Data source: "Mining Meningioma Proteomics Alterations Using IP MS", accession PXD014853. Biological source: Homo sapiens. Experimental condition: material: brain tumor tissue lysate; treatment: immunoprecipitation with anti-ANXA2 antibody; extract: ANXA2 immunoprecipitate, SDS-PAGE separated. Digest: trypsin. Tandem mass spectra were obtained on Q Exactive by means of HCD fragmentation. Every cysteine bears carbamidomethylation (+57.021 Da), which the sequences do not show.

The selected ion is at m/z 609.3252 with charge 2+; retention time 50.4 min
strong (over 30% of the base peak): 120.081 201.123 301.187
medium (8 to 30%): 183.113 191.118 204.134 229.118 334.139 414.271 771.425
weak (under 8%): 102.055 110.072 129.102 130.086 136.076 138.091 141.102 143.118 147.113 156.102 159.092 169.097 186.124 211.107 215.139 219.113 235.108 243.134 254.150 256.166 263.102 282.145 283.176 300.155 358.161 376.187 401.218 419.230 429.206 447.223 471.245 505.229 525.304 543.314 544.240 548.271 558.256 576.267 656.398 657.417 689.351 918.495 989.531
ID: no confident match